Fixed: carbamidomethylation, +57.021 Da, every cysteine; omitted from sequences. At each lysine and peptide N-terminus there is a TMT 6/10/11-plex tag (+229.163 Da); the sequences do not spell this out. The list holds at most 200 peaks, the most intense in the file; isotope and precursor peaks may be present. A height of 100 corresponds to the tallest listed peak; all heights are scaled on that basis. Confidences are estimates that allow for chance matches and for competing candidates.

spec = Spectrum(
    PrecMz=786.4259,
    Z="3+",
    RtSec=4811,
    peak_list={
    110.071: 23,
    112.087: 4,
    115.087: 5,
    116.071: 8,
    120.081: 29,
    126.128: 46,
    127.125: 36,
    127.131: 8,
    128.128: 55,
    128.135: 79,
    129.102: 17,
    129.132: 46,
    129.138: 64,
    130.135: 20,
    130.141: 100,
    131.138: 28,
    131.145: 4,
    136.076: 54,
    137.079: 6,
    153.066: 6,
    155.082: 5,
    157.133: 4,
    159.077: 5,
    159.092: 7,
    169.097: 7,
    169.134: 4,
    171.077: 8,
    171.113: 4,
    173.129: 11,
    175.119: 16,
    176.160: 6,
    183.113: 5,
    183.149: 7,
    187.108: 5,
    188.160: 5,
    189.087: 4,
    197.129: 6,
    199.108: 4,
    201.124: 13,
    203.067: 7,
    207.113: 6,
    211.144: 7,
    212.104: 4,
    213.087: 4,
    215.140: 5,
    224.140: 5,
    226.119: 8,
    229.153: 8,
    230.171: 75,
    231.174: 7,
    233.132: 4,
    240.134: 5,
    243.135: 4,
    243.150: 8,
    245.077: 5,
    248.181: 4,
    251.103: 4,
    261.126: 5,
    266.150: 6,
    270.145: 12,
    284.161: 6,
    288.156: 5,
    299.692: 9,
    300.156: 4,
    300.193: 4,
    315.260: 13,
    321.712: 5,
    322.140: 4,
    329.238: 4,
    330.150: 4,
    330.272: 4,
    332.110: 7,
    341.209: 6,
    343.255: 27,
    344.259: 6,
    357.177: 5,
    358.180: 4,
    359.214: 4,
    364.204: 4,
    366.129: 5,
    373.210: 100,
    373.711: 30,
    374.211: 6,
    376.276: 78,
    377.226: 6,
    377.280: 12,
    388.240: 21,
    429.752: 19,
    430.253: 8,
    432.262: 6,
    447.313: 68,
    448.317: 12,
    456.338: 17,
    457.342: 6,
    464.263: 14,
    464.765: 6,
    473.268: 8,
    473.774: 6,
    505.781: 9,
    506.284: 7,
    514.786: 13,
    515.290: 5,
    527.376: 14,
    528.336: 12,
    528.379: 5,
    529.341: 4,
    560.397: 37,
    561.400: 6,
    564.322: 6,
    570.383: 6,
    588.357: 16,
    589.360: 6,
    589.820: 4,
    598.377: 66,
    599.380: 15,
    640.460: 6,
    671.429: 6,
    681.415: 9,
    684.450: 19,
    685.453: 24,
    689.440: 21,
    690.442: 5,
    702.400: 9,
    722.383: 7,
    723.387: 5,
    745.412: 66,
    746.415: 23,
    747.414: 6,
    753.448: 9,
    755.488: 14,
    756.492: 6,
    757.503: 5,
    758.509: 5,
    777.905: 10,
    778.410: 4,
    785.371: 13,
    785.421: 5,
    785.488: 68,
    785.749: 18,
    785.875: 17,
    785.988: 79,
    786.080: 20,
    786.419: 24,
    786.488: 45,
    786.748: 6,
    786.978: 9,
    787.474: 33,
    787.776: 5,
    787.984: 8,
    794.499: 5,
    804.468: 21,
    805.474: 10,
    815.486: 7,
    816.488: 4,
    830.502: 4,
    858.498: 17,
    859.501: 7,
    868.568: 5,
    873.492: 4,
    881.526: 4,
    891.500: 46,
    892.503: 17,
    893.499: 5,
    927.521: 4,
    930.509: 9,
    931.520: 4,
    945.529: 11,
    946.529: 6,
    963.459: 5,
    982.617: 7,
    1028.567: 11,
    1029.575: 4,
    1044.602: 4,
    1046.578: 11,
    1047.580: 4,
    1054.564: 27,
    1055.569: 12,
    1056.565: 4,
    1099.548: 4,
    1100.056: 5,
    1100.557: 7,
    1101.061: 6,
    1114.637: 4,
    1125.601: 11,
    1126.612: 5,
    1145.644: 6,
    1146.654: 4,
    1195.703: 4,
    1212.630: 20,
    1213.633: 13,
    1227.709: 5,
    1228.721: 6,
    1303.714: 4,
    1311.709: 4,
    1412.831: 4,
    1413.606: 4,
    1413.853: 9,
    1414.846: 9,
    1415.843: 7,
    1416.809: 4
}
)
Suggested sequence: GTPLM[Oxidation]LSTVSAYSDELAK - 0.99
Precursor error: -1.8 ppm
Share of listed intensity explained: 57%
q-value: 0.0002
From protein: ATPase (Synpcc7942_0181, Q31RV6)
Taxon: Synechococcus elongatus
Interpreted peaks: y1 376.276, y2 447.313, y3 560.397, y4 689.440, y5 804.468, y6 891.500, y7 1054.564, y8 1125.601, y9 1212.630, y10 1311.709, b2 388.240, b4 598.377, b5 745.412, b6 858.498, b7 945.529, b8 1046.578, b9 1145.644, b11 1303.714, y4-H2O 671.429, y6-H2O 873.492, b5-CH4SO 681.415, b6-CH4SO 794.499, b7-CH4SO 881.526, b7-H2O 927.521, b8-H2O 1028.567, a4 570.383, a6 830.502, precursor+++ 786.419, internal SA 159.077, internal VS-H2O 169.097, internal ST-H2O 171.077, internal TP-CO 171.113, internal LS-CO 173.129, internal LS-H2O 183.113, internal PL-CO 183.149, internal VS 187.108, internal ST 189.087, internal TP 199.108, internal LS 201.124, internal SD 203.067, internal PL 211.144, internal EL-CO 215.140, internal LM[Oxidation]-CO 233.132, internal EL 243.135, internal DE 245.077, internal YS 251.103, internal LM[Oxidation] 261.126, internal STV-H2O 270.145, internal STV 288.156, internal SAY 322.140, internal SDE 332.110, internal PLM[Oxidation] 358.180, internal YSD 366.129, internal LM[Oxidation]L 374.211, Imm-Y 136.076, tag ion 230.171, reporter 126.128, reporter 127.125, reporter 127.131, reporter 128.128, reporter 128.135, reporter 129.132, reporter 129.138, reporter 130.135, reporter 130.141, reporter 131.138, reporter 131.145, Imm-Y isotope 137.079, tag ion isotope 231.174, y1 isotope 377.280, y2 isotope 448.317, y3 isotope 561.400, b4 isotope 599.380, y4 isotope 690.442, b5 isotope 746.415, b5 2nd isotope 747.414, precursor+++ isotope 786.748, y5 isotope 805.474, b6 isotope 859.501, y6 isotope 892.503, y6 2nd isotope 893.499, b7 isotope 946.529, b8-H2O isotope 1029.575, b8 isotope 1047.580, y7 isotope 1055.569, y7 2nd isotope 1056.565, y8 isotope 1126.612, b9 isotope 1146.654, y9 isotope 1213.633
Another precursor seems to contribute: ILAIDINPDK (2+), giving b2 456.338, b3 527.376, y3 588.357, b4 640.460, y4 702.400, b5 755.488, y5 815.486, b6 868.568, y6 930.509, b7 982.617, y8 1114.637, y9 1227.709

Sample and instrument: This one is from Synechococcus elongatus PCC 7942 = FACHB-805. Sample conditions: strain: PCC 7942; time: dawn; extract: soluble supernatant fraction. Proteolysis was carried out with trypsin. The fragmentation method was HCD, and the measurements were made on Orbitrap Fusion Lumos.